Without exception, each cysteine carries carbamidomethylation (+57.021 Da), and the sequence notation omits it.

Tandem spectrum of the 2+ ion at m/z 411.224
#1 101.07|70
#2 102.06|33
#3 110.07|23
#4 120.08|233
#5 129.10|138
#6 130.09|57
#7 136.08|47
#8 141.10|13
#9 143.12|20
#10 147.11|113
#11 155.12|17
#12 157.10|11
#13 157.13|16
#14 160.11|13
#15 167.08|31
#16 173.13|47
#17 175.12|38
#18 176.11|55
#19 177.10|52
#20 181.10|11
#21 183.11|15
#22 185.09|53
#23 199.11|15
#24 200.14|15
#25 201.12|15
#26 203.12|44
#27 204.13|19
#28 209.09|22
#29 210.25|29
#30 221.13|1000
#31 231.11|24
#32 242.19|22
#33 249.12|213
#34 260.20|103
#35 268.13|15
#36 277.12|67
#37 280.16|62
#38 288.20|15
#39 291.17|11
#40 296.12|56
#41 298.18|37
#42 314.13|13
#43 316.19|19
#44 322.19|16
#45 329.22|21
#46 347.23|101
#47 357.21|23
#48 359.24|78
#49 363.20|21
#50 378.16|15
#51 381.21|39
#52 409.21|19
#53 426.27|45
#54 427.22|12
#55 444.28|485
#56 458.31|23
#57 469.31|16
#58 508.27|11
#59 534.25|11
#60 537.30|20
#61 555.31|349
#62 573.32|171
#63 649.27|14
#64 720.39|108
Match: TFEPSLK
Match confidence: 0.99
Close rivals: none
Molecular formula: C38H60N8O12; Share of listed intensity explained: 81%; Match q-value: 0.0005; Protein: Chloride intracellular channel exc-4-like (LOC116305270, A0A6P8IYY3); Location: 93-99; Neutral mass: 820.433 Da; Residues the ladder does not order: none
Labelled peaks:
102.06 → Imm-E
120.08 → Imm-F
129.10 → y1-H2O
130.09 → y1-NH3
147.11 → y1
157.10 → internal PS-CO
167.08 → internal PS-H2O
173.13 → internal SL-CO
183.11 → internal SL-H2O
185.09 → internal PS
201.12 → internal SL
221.13 → a2
231.11 → b2-H2O
242.19 → y2-H2O
249.12 → b2
260.20 → y2
277.12 → internal FE
280.16 → internal PSL-H2O
296.12 → internal EPS-H2O
298.18 → internal PSL
314.13 → internal EPS
329.22 → y3-H2O
347.23 → y3
378.16 → b3
426.27 → y4-H2O
427.22 → internal EPSL
444.28 → y4
555.31 → y5-H2O
573.32 → y5
720.39 → y6

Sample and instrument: Species sampled: Actinia fragacea. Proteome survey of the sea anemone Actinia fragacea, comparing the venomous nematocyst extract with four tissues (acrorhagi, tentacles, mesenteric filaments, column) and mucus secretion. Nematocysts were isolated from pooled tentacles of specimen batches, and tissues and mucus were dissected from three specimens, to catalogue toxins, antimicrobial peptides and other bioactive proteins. The peptides result from digestion with trypsin. Note that the instrument was Q Exactive HF.